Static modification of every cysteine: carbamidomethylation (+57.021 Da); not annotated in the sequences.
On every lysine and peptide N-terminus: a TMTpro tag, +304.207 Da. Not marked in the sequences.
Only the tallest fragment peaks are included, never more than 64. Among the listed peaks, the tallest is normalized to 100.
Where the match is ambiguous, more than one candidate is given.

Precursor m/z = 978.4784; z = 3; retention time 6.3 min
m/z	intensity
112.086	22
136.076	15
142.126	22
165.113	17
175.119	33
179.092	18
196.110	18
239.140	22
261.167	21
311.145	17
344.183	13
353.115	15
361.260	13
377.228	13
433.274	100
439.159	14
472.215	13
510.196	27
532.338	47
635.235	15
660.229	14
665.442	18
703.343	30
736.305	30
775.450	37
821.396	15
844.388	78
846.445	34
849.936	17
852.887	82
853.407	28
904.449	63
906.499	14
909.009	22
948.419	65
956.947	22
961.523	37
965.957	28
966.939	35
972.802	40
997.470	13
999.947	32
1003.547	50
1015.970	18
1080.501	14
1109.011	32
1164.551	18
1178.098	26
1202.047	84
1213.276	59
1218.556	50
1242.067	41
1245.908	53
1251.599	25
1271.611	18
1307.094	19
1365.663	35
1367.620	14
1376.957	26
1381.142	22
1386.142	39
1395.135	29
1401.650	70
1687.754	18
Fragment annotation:
m/z 433.27: b1
m/z 852.89: y15++
m/z 844.39: y15-NH3++
m/z 904.45: y8
m/z 1003.55: b6
m/z 532.34: b2
m/z 1242.07: y22-H2O++
m/z 972.80: p-NH3+++
m/z 775.45: b4
m/z 175.12: y1
m/z 703.34: y12++
m/z 965.96: y17++
m/z 112.09: imm. R-NH3
m/z 956.95: y17-H2O++
m/z 1687.75: y15-NH3
m/z 136.08: imm. Y
Assignment: QVWGEVPEPSDRSEEPETPAAYR (strong)
Theoretical neutral mass: 2932.4164 Da; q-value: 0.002; Source protein: Ubiquinol-cytochrome c reductase complex assembly factor 4 (UQCC4, Q4G0I0); Residues: 107-129; Observed mass: 2932.413 Da

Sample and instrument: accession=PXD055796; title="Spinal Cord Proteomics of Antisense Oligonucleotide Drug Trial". Biological source: Homo sapiens. Enzyme used for proteolysis: trypsin. Instrument: Orbitrap Astral, HCD.